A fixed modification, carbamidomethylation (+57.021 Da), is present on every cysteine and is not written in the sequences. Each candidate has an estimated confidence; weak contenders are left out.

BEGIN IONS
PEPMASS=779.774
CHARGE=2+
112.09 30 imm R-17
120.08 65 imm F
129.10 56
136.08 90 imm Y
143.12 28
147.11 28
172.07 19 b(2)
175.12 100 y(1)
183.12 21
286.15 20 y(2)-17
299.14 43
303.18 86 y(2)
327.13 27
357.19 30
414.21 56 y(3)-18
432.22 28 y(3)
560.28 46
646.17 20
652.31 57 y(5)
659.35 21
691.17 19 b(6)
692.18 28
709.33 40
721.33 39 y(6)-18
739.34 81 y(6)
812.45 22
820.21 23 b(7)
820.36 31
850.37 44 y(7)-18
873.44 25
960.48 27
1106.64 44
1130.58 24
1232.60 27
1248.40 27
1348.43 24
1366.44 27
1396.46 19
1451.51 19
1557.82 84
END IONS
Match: GNFDGFESGYEQR with an iron(III) ion in place of three protons (+52.911 Da); the site is not settled
Conf.: 90%
Observed mass: 1557.533 Da

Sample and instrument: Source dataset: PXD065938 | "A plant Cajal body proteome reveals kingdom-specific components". The sample is from Nicotiana benthamiana. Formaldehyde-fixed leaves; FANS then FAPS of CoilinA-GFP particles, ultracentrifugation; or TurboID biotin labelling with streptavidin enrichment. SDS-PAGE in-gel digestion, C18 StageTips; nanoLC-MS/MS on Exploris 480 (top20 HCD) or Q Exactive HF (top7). Conditions of this sample: material: leaf; extract: streptavidin-enriched biotinylated proteins; treatment: biotin labelling; method: Q Exactive HF, top7; pooled peak list. The sample was digested using trypsin. Charge deconvolution was applied to those fragments whose charge was readable.